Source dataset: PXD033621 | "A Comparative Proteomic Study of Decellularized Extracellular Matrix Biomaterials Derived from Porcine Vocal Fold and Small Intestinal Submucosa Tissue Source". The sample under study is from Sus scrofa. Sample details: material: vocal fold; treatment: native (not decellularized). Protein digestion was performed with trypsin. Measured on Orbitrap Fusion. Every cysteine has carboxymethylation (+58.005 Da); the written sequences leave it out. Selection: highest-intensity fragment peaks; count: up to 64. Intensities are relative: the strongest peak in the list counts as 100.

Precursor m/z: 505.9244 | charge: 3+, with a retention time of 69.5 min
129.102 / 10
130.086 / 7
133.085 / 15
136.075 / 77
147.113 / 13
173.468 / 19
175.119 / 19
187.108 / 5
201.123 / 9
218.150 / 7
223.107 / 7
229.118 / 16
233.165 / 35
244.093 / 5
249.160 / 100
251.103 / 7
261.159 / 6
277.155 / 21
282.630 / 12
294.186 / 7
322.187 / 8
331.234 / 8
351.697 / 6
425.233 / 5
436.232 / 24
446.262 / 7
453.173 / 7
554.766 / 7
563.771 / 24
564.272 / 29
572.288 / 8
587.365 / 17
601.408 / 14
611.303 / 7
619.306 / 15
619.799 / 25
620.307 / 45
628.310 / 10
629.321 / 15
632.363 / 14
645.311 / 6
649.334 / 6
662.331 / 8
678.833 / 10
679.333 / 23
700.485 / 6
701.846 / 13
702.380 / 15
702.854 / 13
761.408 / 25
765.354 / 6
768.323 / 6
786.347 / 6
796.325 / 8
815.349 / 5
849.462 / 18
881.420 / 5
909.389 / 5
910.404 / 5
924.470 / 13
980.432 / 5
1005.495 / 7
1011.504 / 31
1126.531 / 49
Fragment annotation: imm Y = 136.075, a2 = 233.165, y9^2 = 564.272, y10-NH3^2 = 619.799, y1 = 175.119, y7 = 849.462, y5 = 587.365, y6 = 702.380, y10-H2O^2 = 619.306, y10^2 = 628.310, b11-H2O^2 = 662.331, y5^2 = 294.186, y6^2 = 351.697, b2 = 261.159, y7^2 = 425.233
Candidate peptides:
1) FLQDYFDGNLKR [0.99]
Modified residues: none
Chemical formula: C70H102N18O20
Calculated mass: 1514.7518 Da
Precursor mass error: -0.3 ppm
Explained intensity: 30%
Observed mass: 1514.751 Da
Stretches of unproven order: F1-L2, D4-Y5, G8-K11